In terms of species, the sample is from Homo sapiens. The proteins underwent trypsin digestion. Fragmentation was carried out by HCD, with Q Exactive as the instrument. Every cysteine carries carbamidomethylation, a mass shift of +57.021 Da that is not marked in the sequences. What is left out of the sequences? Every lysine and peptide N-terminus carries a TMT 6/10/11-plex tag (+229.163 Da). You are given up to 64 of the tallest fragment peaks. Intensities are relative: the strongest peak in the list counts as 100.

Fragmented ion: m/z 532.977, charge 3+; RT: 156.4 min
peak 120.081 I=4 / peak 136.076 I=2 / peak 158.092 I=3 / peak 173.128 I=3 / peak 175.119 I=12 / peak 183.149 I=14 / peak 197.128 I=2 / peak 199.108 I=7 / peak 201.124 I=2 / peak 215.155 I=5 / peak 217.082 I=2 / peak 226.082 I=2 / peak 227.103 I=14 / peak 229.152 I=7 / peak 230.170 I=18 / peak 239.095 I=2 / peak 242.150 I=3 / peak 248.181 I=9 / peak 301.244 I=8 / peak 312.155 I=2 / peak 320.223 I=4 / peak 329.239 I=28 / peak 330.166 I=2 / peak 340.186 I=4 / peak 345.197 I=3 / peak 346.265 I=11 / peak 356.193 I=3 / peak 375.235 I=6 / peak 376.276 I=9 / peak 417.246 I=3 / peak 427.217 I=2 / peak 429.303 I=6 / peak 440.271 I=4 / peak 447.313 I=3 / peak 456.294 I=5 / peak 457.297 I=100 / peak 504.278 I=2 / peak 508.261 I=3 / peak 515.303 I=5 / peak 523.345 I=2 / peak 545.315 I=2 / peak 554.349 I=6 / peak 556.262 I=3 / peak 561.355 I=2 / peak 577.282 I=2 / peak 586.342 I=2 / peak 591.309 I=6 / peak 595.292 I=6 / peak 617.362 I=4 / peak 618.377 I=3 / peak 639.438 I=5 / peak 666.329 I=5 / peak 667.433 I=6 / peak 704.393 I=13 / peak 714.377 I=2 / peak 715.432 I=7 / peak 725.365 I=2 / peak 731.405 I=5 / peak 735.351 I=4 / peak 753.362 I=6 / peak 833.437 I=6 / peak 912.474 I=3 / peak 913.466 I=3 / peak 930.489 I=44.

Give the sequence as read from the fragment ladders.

The precursor appears at m/z 532.977 with charge 3+; its neutral mass is 1595.909 Da.

Start at 19.018 (water plus a proton) and follow the y series from the C-terminus:
y1 175.119: +156.101 = R
y3 375.235: +200.116 = a gap that may be L/I + S, or T + V (this step gives no order)
y4 504.278: +129.043 = E
y5 591.309: +87.031 = S
y6 704.393: +113.084 = L/I
y7 833.437: +129.044 = E
y8 930.489: +97.052 = P
Step from the final y ion to the whole peptide (MH+): 666.43 = a gap (residues unknown)

In the b series, reading runs from the N-terminus and begins at a proton (1.007):
b1 329.239: +328.232 = V with the terminal +229.16
b2 457.297: +128.058 = Q
b3 554.349: +97.052 = P
b4 667.433: +113.084 = L/I

Combined: VQPLPELSE(200.116 Da)R. These steps give only the mass of each gap. Read L as L or I.

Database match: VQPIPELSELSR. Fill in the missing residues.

LS weighs 200.116, for the gap of 200.116.
Its calculated mass is 1595.909 Da, and the precursor gives 1595.909.

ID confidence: confident, 99%
Peaks accounted for:
y1 175.119
y3 375.235
y4 504.278
y5 591.309
y6 704.393
y7 833.437
y8 930.489
b1 329.239
b2 457.297
b3 554.349
b4 667.433
y1-NH3 158.092
y8-H2O 912.474
y8-NH3 913.466
b2-NH3 440.271
a1 301.244
a2 429.303
a4 639.438
int. LS-CO 173.128
int. PE-CO 199.108
int. LS 201.124
int. SE 217.082
int. PE 227.103
int. ELS-H2O 312.155
int. ELS 330.166
int. IPE 340.186
int. PELS 427.217
int. PELSE 556.262
tag ion 230.170